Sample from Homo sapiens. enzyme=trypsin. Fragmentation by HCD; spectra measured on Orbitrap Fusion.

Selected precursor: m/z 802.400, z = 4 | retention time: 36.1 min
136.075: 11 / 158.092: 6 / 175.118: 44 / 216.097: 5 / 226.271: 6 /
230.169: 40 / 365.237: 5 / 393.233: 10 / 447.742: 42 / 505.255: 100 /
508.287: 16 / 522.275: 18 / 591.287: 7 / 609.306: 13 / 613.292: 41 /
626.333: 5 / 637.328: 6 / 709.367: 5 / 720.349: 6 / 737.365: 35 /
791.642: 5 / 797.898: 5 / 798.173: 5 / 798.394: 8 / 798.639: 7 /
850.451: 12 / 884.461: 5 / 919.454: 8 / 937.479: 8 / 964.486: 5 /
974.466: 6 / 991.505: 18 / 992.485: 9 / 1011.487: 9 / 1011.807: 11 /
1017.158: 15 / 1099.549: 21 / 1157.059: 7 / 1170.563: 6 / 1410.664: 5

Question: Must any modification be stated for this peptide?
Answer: Yes, the peptide bears a TMT 6/10/11-plex tag on the N-terminus and a TMT 6/10/11-plex tag on K11.

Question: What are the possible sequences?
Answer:
* (tmt)-YESQLSTNEEK(tmt)VDTDDRTEGYLR [99%]

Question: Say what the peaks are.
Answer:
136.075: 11 [imm. Y] / 158.092: 6 [y1-NH3] / 175.118: 44 [y1] / 216.097: 5 [int(SQ)] / 226.271: 6 [unassigned] /
230.169: 40 [whole tag] / 365.237: 5 [a1] / 393.233: 10 [b1] / 447.742: 42 [y7²⁺] / 505.255: 100 [y8²⁺] /
508.287: 16 [y4] / 522.275: 18 [b2] / 591.287: 7 [unassigned] / 609.306: 13 [b3] / 613.292: 41 [y10²⁺] /
626.333: 5 [unassigned] / 637.328: 6 [y5] / 709.367: 5 [a4] / 720.349: 6 [unassigned] / 737.365: 35 [b4] /
791.642: 5 [unassigned] / 797.898: 5 [parent-H2O⁴⁺] / 798.173: 5 [unassigned] / 798.394: 8 [unassigned] / 798.639: 7 [unassigned] /
850.451: 12 [b5] / 884.461: 5 [b11²⁺] / 919.454: 8 [unassigned] / 937.479: 8 [b6] / 964.486: 5 [unassigned] /
974.466: 6 [unassigned] / 991.505: 18 [b13²⁺] / 992.485: 9 [y8-NH3] / 1011.487: 9 [b22³⁺] / 1011.807: 11 [unassigned] /
1017.158: 15 [unassigned] / 1099.549: 21 [b15²⁺] / 1157.059: 7 [b16²⁺] / 1170.563: 6 [y18-NH3²⁺] / 1410.664: 5 [b10]

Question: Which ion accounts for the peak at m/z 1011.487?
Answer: Peak m/z 1011.487 -> b22³⁺: the first 22 residues (YESQLSTNEEKVDTDDRTEGYL), charge 3+.

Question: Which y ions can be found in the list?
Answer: y1, y4, y5, y7, y8 and y10.

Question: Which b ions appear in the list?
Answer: b1, b2, b3, b4, b5, b6, b10, b11, b13, b15, b16 and b22.